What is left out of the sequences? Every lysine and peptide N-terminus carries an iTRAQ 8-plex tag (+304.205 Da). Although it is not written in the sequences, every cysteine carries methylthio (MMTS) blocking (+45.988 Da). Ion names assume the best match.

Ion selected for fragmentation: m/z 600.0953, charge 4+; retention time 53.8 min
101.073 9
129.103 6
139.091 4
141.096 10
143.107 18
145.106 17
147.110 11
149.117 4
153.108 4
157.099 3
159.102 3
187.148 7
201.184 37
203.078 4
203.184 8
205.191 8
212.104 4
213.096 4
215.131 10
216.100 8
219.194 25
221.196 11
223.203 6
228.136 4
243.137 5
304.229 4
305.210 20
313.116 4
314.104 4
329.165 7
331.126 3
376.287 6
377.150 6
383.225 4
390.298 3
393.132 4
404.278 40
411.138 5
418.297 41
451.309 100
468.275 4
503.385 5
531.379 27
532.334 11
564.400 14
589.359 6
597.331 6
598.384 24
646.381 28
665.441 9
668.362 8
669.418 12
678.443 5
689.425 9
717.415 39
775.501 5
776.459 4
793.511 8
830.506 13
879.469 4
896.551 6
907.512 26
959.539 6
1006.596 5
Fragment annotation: 305.210 intact tag, 331.126 internal-DSQ, 376.287 a1, 404.278 b1, 451.309 y1, 532.334 b2, 589.359 b3, 598.384 y2, 646.381 b4, 669.418 y3, 689.425 a5, 717.415 b5, 830.506 b6, 896.551 y6, 959.539 b7
Best hit: VQGGALEDSQLVAGVAFK (high)
Chemical formula: C93[13C]14H177N27[15N]2O32 | Theoretical neutral mass: 2396.3525 Da | Explained intensity: 42% | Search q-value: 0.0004 | From protein: T-complex protein 1 subunit eta (CCT7, Q99832) | Observed mass: 2396.352 Da | Order taken from the database: D8-V12, A13-V15

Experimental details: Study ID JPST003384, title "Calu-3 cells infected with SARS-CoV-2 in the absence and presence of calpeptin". The sample derives from Homo sapiens. Recorded for this sample: strain: Calu-3; material: cells. Enzyme: trypsin. Acquisition instrument: TripleTOF 5600.